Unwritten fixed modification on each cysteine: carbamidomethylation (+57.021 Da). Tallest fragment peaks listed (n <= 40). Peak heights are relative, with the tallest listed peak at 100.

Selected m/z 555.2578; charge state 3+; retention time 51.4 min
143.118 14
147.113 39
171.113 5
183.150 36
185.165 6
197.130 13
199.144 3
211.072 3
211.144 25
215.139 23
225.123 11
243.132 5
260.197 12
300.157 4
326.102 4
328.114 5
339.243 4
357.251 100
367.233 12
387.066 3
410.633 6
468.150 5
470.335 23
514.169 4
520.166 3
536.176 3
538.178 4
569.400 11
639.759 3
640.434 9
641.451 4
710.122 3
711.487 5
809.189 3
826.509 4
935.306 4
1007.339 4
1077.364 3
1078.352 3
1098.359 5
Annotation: 357.251 -> y3, 147.113 -> y1, 183.150 -> internal-IP-CO, 211.144 -> internal-IP, 470.335 -> y4, 215.139 -> a2, 143.118 -> internal-LG-CO, 260.197 -> y2, 225.123 -> b2-H2O, 569.400 -> y5, 640.434 -> y6, 243.132 -> b2, 171.113 -> internal-LG, 711.487 -> y7, 826.509 -> y8, 300.157 -> b3, 1077.364 -> b10-H2O
Sequence: ELGICPDDAAVIPIK with an iron(III) ion in place of three protons (+52.911 Da) (unlocalised)
Confidence: 0.90
Other contenders: nothing close

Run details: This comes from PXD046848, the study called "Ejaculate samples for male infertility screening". This one is from Homo sapiens. Peptides were generated by digestion with trypsin. Spectrometer: Q Exactive HF.